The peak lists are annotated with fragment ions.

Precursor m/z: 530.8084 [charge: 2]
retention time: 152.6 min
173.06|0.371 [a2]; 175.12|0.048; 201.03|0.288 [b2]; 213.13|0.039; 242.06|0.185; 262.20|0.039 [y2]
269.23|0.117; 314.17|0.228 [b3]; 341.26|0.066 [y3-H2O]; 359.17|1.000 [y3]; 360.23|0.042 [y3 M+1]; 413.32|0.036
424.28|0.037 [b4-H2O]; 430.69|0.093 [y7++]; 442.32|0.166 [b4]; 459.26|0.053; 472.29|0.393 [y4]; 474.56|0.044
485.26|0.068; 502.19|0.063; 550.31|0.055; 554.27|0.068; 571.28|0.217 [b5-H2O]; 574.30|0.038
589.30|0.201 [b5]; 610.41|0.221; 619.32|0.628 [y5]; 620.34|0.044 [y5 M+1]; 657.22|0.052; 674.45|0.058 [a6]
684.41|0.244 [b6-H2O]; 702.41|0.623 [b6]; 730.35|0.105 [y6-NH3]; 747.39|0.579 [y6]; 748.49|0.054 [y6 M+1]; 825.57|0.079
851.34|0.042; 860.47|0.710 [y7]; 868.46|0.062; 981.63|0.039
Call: SLLQFLPDK 99%
Modified residues: none; Precursor error: +5.5 ppm; Matched intensity: 83%; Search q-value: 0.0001

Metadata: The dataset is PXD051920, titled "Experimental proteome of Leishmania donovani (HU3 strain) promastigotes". Sample: Leishmania donovani. Proteolytic enzyme: trypsin. Analysis was carried out on LTQ Orbitrap Velos. MS2 resolution: low (0.5 m/z tolerance).